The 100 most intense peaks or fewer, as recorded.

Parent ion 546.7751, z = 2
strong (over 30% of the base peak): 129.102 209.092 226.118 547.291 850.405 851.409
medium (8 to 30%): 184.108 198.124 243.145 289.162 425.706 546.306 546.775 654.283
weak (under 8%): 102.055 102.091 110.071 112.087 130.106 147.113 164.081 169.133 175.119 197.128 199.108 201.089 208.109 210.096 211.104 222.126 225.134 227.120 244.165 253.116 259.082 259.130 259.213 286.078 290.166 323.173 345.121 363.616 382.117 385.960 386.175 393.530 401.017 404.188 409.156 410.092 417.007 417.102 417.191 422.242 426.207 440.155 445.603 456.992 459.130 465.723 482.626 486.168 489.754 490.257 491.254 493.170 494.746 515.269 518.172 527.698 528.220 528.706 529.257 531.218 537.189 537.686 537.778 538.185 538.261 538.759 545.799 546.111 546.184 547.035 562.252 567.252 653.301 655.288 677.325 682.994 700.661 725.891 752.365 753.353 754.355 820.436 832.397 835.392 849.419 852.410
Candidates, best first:
1) NKPVSYN[Deamidated]GGR - almost certain
Elemental formula: C46H73N15O16 | Calculated monoisotopic mass: 1091.5360 Da | Share of listed intensity explained: 53% | Backbone bonds with an ion: 8 of 9 | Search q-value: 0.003 | Observed mass: 1091.536 Da
Fragment matches:
  112.087 R-NH3 immonium
  169.133 internal PV-CO
  175.119 y1
  197.128 internal PV
  225.134 b2-H2O
  226.118 b2-NH3
  227.120 b2-NH3 iso1
  243.145 b2
  289.162 y3
  290.166 y3 iso1
  323.173 b3-NH3
  386.175 y4-H2O
  404.188 y4
  417.191 y8-NH3++
  422.242 b4-NH3
  425.706 y8++
  426.207 y8++ iso1
  489.754 y9++
  490.257 y9++ iso1
  538.261 precursor-NH3++
  538.759 precursor-NH3++ iso1
  546.775 precursor++
  562.252 internal PVSYN[Deamidated]
  567.252 y5
  654.283 y6
  655.288 y6 iso1
  753.353 y7
  754.355 y7 iso1
  832.397 y8-H2O
  850.405 y8
  851.409 y8 iso1
  852.410 y8 iso2

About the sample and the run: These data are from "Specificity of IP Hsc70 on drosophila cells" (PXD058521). The analysed material came from Drosophila melanogaster. The study checks the specificity of a polyclonal anti-Hsc70-4 antibody in Drosophila S2 cells. Proteins were immunoprecipitated with anti-Hsc70-4 or a control IgG from S2naive cells, which do not take up dsRNA, and from S2Xpress cells, which were adapted to protein-free medium and do take it up. Co-precipitated proteins were identified by LC-MS/MS. Sample details: material: cells. enzyme=trypsin. Mass spectrometer Q Exactive HF, fragmentation HCD.